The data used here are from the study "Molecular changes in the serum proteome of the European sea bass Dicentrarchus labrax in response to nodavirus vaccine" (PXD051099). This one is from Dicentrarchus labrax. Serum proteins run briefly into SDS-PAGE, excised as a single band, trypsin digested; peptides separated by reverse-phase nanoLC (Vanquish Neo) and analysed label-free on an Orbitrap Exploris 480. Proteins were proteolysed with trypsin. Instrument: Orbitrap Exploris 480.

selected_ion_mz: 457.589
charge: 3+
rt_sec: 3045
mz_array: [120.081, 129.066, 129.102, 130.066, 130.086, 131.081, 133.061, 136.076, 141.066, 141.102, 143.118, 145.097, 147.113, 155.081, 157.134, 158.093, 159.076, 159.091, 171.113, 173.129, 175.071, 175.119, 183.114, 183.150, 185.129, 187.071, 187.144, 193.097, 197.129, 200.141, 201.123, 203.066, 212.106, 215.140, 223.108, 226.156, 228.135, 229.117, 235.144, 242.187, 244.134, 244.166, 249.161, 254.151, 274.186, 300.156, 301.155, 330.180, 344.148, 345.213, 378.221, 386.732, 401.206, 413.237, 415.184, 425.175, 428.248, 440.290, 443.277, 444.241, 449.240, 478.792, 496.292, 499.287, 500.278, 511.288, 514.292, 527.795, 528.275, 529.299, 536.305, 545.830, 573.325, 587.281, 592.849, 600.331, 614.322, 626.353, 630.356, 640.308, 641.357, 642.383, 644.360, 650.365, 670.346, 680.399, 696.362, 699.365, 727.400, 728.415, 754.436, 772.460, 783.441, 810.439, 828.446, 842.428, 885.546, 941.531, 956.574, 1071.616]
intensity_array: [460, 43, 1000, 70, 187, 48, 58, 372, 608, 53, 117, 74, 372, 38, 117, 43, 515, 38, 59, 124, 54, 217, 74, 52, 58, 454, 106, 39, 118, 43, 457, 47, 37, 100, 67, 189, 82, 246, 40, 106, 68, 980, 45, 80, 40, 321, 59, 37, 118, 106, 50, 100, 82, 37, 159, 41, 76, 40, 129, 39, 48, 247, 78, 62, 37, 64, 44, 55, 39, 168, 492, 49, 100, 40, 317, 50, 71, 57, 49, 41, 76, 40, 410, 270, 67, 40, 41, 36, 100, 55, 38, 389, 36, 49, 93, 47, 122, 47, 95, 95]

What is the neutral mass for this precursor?
1369.745 Da, which is the difference m/z − 1.00728 multiplied by 3.

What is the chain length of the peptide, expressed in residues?
Residues: 13.

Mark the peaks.
129.102	y1-H2O
130.086	y1-NH3
147.113	y1
157.134	int(AL-CO)
159.076	a2
185.129	int(AL)
187.071	b2
187.144	int(IT-CO)
197.129	int(IT-H2O)
200.141	int(KA)
201.123	int(DI-CO)
215.140	int(IT)
226.156	y2-H2O
229.117	int(DI)
242.187	int(LK)
244.166	y2
300.156	b3
344.148	int(DID)
345.213	y3
378.221	y7-NH3^2
386.732	y7^2
401.206	int(ADIT)
413.237	int(IDAL)
415.184	b4
428.248	int(DALK)
440.290	y4-H2O
443.277	y8^2
478.792	y9^2
527.795	y10-NH3^2
536.305	y10^2
573.325	y5
592.849	y11^2
626.353	y6-H2O
641.357	y12-H2O^2
644.360	y6
650.365	y12^2
727.400	b7
754.436	y7-H2O
772.460	y7
885.546	y8
956.574	y9
1071.616	y10

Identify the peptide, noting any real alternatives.
ADIDALKADITPK
Estimated confidence: 0.99